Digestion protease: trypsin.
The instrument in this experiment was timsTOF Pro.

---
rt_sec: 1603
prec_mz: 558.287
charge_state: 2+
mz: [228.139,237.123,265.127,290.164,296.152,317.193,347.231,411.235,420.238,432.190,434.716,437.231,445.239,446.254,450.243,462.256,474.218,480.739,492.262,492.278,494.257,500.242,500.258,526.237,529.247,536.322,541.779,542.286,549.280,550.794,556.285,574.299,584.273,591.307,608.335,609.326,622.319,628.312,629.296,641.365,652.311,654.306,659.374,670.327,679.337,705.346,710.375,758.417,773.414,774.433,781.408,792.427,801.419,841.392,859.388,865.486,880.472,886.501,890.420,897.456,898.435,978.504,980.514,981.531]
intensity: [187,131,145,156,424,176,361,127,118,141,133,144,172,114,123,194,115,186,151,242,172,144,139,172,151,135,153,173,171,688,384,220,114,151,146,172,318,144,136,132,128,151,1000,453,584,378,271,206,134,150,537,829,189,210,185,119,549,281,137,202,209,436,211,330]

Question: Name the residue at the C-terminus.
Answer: The residue is lysine (K).

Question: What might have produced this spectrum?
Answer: HWLGPNYTK
Match confidence: 0.99

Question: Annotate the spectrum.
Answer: b5^2 (296.152); internal GPNY (432.190); b7^2 (434.716); b3 (437.231); b4 (494.257); prec-H2O^2 (549.280); b5 (591.307); y5 (622.319); y6 (679.337); b6 (705.346); y7 (792.427); y8 (978.504)

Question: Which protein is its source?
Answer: AMP deaminase 2 (AMPD2, Q01433), residues 760 to 768.

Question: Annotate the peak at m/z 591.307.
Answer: Identity of m/z 591.307: b5 - the first 5 residues (HWLGP), charge 1+.